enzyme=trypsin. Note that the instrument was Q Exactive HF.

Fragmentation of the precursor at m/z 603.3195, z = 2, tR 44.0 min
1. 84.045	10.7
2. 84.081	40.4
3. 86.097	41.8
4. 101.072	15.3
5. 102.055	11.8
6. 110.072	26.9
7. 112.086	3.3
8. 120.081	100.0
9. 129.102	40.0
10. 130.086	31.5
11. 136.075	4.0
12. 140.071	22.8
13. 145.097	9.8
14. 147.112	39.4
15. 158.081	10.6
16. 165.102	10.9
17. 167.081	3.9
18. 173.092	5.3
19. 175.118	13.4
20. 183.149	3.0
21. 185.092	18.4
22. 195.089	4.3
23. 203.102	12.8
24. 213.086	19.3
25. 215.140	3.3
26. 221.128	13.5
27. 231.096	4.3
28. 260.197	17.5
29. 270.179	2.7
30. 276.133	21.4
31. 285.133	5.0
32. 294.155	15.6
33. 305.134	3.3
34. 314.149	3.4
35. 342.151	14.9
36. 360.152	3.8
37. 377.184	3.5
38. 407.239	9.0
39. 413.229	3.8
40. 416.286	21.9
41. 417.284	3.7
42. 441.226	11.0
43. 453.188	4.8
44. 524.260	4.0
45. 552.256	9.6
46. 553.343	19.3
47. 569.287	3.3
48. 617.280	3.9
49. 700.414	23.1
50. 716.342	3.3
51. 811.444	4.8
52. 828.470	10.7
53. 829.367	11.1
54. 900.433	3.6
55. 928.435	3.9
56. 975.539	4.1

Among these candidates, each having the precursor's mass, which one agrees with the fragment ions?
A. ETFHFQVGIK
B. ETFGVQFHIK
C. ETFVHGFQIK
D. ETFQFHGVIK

D: ETFQFHGVIK.

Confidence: 0.99
Peaks accounted for: {"120.081": "F immonium", "86.097": "L/I immonium", "84.081": "K-NH3 immonium", "129.102": "y1-H2O", "147.112": "y1", "130.086": "y1-NH3", "110.072": "H immonium", "700.414": "y6", "416.286": "y4", "276.133": "int(FQ)", "213.086": "b2-H2O", "553.343": "y5", "260.197": "y2", "294.155": "int(HGV)", "101.072": "Q immonium", "203.102": "a2", "102.055": "a1", "829.367": "b7-H2O", "441.226": "int(FHGV)", "84.045": "E-H2O immonium", "828.470": "y7", "407.239": "int(HGVI)", "285.133": "int(FH)", "811.444": "y7-NH3", "231.096": "b2", "195.089": "int(HG)", "975.539": "y8", "928.435": "b8-H2O", "360.152": "b3-H2O", "377.184": "int(TFQ)", "270.179": "int(GVI)"}